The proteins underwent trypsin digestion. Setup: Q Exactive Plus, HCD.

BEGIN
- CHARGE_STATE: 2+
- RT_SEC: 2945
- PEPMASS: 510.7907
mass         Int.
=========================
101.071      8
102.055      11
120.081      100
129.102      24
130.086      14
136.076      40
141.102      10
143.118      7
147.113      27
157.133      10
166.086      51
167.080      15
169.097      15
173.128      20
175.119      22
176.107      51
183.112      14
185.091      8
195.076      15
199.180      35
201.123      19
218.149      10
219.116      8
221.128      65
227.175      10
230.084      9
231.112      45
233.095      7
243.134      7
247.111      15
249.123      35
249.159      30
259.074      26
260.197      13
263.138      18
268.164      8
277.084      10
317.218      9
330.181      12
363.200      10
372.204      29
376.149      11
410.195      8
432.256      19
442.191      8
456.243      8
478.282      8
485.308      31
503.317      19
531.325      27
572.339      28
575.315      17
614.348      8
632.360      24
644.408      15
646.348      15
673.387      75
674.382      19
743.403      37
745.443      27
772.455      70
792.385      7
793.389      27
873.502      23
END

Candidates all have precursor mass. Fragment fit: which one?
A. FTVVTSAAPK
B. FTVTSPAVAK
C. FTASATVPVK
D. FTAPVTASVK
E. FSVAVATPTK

It is B, FTVTSPAVAK.

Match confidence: firm
Fragment annotation:
147.11	y1
218.15	y2
317.22	y3
485.31	y5
572.34	y6
673.39	y7
772.46	y8
873.50	y9
249.12	b2
129.10	y1-H2O
130.09	y1-NH3
201.12	y2-NH3
231.11	b2-H2O
330.18	b3-H2O
221.13	a2
268.16	internal PAV
120.08	imm F